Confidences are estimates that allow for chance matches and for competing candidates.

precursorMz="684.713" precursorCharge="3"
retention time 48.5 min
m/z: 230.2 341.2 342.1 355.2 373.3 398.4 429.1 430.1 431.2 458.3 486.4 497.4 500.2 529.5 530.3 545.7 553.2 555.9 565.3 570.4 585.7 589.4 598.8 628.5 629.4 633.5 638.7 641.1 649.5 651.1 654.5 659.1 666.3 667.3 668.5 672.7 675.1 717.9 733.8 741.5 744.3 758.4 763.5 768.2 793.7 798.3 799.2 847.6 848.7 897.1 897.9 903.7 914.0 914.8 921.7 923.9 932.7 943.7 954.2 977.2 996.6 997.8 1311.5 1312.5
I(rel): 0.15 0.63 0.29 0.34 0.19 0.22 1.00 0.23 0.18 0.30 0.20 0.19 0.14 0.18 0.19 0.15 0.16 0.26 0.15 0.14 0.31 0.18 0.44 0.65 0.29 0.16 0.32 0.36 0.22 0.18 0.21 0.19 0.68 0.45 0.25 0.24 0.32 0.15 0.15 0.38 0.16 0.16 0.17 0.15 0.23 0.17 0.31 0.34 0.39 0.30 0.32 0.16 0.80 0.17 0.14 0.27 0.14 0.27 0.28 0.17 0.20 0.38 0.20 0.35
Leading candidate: IIEPDPTDDLSDIVAVVLK
ID confidence: 90%
Molecular formula: C92H154N20O32
Calculated monoisotopic mass: 2051.1038 Da
Intensity explained: 27%
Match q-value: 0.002
Ions assigned:
341.2,y3-H2O
458.3,y4
529.5,y5
598.8,b11++
628.5,y6
629.4,y6 iso1
741.5,y7
798.3,b15++
847.6,b16++
848.7,y16++
897.1,b17++
943.7,y9
996.6,b9
1311.5,b12

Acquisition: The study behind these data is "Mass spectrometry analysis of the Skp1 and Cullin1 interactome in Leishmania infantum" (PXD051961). Origin (species): Leishmania infantum. Recorded for this sample: material: promastigote cells; genotype: 3xmyc-mCherry::CUL1 tagged; treatment: anti-myc pull-down, bait CUL1; extract: anti-myc immunoprecipitate, on-bead tryptic digest. Protease used: trypsin. MS instrument: LTQ Orbitrap Velos | fragmentation: CID. Fragment tolerance: 0.5 m/z.